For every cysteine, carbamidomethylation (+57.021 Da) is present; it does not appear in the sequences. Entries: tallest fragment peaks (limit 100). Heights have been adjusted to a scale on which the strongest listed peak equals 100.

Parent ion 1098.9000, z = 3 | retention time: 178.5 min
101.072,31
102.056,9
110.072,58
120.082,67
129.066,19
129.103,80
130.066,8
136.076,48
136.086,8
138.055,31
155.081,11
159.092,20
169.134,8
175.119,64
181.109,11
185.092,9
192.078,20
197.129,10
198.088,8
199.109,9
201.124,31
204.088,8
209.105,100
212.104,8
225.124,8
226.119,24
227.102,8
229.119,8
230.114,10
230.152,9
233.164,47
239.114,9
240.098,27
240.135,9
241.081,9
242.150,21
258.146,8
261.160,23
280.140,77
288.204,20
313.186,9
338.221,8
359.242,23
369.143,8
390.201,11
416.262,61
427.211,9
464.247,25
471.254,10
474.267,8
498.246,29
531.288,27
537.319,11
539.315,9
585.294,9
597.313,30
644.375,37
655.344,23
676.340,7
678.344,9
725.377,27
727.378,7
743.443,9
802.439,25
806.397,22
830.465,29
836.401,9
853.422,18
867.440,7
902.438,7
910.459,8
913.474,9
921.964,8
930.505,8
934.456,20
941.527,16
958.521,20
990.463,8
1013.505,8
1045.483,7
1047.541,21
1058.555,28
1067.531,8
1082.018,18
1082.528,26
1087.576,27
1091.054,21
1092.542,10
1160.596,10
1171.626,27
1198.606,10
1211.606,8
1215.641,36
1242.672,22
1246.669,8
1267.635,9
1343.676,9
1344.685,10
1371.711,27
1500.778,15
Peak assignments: 175.12 (y_1); 288.20 (y_2); 416.26 (y_3); 531.29 (y_4); 644.38 (y_5); 743.44 (y_6); 830.47 (y_7); 958.52 (y_8); 1087.58 (y_9); 1215.64 (y_10); 1343.68 (y_11); 209.11 (b_2); 280.14 (b_3); 427.21 (b_4); 498.25 (b_5); 597.31 (b_6); 725.38 (b_7); 853.42 (b_8); 471.25 (y_8-NH3^2+); 1198.61 (y_10-NH3); 836.40 (b_8-NH3); 910.46 (b_16-H2O^2+); 1267.64 (b_22-NH3^2+); 181.11 (a_2); 201.12 (LD-CO internal); 212.10 (QT-H2O internal); 229.12 (LD internal); 230.11 (QT internal); 230.15 (KE-CO internal); 240.14 (KE-H2O internal); 242.15 (LQ internal); 258.15 (KE internal); 101.07 (immonium Q); 102.06 (immonium E); 110.07 (immonium H); 120.08 (immonium F); 1344.69 (y_11 isotope)
First choice: AHAFAVQQKEQELQQTLQQEQSVLDQLR isolated at M+1 (70%) / AHAFAVQQKEQELQQTLQ[+0.9840]QEQSVLDQLR (5%) / AHAFAVQQKEQELQ[+0.9840]QTLQQEQSVLDQLR (5%) / AHAFAVQQKEQELQQ[+0.9840]TLQQEQSVLDQLR (5%) / anything else (15%)
From protein: Plectin (PLEC, Q15149) | Residues: 2190-2217 | Taxon: Homo sapiens

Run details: The biological material was derived from Homo sapiens. Recorded for this sample: material: primary fibroblasts; treatment: untreated control; extract: nuclear protein fraction; method: LC-MS/MS Q Exactive, data-dependent, label-free. Peptides were produced with trypsin as the protease. Fragment ions were generated by HCD.